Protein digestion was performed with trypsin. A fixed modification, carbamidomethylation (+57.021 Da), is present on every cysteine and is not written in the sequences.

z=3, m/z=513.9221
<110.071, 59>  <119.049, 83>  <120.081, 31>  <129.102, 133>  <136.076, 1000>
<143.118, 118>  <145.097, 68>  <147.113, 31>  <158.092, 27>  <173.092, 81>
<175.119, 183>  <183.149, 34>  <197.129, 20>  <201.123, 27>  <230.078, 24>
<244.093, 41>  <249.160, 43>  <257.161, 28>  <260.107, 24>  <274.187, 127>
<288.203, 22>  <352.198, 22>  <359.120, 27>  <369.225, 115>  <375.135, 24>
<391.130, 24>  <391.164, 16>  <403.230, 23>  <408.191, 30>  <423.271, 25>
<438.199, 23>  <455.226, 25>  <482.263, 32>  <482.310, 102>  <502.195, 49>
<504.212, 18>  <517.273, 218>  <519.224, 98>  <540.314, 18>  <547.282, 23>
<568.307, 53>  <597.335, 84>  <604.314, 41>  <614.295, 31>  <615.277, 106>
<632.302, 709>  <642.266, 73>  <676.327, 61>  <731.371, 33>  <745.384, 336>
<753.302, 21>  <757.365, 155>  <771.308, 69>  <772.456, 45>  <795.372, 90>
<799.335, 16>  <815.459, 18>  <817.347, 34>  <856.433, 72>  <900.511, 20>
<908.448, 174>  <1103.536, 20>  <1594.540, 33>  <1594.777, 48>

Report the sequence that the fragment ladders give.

The 3+ precursor at m/z 513.9221 corresponds to a neutral mass of 1538.744 Da.

y series from the C-terminal end, starting value H2O + H+ (19.018):
y1 175.119: +156.101 = R
y2 274.187: +99.068 = V
y3 403.230: +129.043 = E
y4 517.273: +114.043 = N
y6 745.384: +228.111 = a mass that would fit D + L/I, or E + V, or M + P
Beyond the last y ion, up to the whole peptide (MH+): 794.37 = a gap, left open

In the b series, reading runs from the N-terminus and begins at a proton (1.007):
b? 391.164: +390.157 = a gap, left open
b? 519.224: +128.060 = Q
b? 632.302: +113.078 = L/I
b? 795.372: +163.070 = Y
b? 908.448: +113.076 = L/I

The complement of y 517.273 lies 115.04 from b 908.448: D

Partial sequence: <390.157>QLYLDNEVR. L is written for L/I.

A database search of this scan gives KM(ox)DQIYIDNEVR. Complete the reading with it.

390.157: KM(ox)D, 390.157 by calculation
Calculated mass 1538.740 Da; observed 1538.744 Da.

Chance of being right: 0.99
Identified fragments:
m/z 175.12: y1+
m/z 274.19: y2+
m/z 403.23: y3+
m/z 517.27: y4+
m/z 745.38: y6+
m/z 391.16: b3+
m/z 519.22: b4+
m/z 632.30: b5+
m/z 795.37: b6+
m/z 908.45: b7+
m/z 158.09: y1-NH3+
m/z 257.16: y2-NH3+
m/z 455.23: b4-CH4SO+
m/z 502.20: b4-NH3+
m/z 568.31: b5-CH4SO+
m/z 614.30: b5-H2O+
m/z 615.28: b5-NH3+
m/z 731.37: b6-CH4SO+
m/z 604.31: a5+
m/z 230.08: int DN
m/z 244.09: int DQ
m/z 359.12: int DNE
m/z 391.13: int M(ox)DQ
m/z 504.21: int M(ox)DQI
m/z 136.08: Imm-Y
Looks chimeric with: TAVCDIPPR (2+, m/z 514.76): b2+ 173.09, y3+ 369.23, y4+ 482.31, y5+ 597.34, y6+ 757.37, y7+ 856.43